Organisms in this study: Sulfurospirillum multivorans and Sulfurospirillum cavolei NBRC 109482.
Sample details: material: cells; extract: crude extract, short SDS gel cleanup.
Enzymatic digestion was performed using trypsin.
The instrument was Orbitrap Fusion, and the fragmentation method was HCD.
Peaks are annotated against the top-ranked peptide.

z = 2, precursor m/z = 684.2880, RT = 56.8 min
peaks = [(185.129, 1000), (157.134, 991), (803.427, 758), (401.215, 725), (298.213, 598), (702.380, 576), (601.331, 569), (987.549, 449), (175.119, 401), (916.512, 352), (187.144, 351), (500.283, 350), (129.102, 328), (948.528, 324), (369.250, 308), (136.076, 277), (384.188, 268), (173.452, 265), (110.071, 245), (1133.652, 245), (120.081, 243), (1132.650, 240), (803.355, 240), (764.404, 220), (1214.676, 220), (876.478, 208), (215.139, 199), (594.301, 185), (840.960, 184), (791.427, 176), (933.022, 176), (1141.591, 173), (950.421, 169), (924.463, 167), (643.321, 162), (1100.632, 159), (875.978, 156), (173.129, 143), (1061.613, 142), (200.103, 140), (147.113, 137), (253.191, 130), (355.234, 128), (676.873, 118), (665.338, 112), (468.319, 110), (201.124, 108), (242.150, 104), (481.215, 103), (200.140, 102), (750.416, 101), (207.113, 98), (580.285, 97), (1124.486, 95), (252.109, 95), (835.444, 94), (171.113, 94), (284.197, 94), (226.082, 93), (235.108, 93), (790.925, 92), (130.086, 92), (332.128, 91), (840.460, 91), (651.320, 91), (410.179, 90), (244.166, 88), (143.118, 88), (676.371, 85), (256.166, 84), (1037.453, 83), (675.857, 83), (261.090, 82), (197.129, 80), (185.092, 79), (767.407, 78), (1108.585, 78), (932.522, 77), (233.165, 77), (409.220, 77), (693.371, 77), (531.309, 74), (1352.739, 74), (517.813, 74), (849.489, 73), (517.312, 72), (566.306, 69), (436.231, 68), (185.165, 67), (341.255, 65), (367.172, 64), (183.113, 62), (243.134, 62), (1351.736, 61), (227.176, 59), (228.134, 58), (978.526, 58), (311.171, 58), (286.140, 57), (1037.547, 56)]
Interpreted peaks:
120.081  imm(F)
175.119  y1
226.082  b2-H2O
409.220  y3
643.321  y5
803.355  y6
950.421  y7
1037.453  y8
1124.486  y9
First choice: ENSSFC(+57.02)SFFSR
Probability correct: 90%
Modified residues: carbamidomethylation on C6
Calculated monoisotopic mass: 1366.5612 Da
Share of listed intensity explained: 9%
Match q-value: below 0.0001
Protein: tRNA(Cytosine32)-2-thiocytidine synthetase (ttcA, A0AA86ALZ4)
Measured neutral mass: 1366.561 Da
Further peaks fit a co-eluting peptide: MEAIC(+57.02)ETFIVR (2+, m/z 684.84): b2 261.090, b3 332.128, y7 924.463, y8 1037.547, y9 1108.585